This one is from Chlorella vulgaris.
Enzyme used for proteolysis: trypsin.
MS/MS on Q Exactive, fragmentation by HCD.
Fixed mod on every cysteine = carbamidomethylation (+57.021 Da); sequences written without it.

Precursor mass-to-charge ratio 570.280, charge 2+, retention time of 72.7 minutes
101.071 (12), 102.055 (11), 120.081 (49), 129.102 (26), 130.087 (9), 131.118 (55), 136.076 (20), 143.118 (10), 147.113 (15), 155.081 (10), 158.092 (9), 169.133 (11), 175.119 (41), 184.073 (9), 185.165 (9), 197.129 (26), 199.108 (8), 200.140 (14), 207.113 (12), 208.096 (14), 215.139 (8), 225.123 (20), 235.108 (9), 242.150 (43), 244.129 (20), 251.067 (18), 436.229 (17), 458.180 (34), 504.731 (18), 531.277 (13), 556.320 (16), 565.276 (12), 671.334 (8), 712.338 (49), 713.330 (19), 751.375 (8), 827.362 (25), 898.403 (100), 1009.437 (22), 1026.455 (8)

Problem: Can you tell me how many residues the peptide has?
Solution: Residue count: 9.

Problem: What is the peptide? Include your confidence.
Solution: LQADFENFR
Probability correct: 0.99
Runners-up: none close

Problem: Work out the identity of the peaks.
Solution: 898.40 -> y7, 120.08 -> immonium F, 712.34 -> y5, 242.15 -> b2, 175.12 -> y1, 827.36 -> y6, 1009.44 -> y8-NH3, 225.12 -> b2-NH3, 504.73 -> y8-H2O^2, 436.23 -> y3, 101.07 -> immonium Q, 565.28 -> y4, 102.06 -> immonium E, 158.09 -> y1-NH3, 1026.46 -> y8

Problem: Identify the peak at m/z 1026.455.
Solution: You are looking at y8 at m/z 1026.455, which corresponds to the last 8 residues (QADFENFR), charge 1+.

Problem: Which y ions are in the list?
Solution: y1, y3, y4, y5, y6, y7 and y8.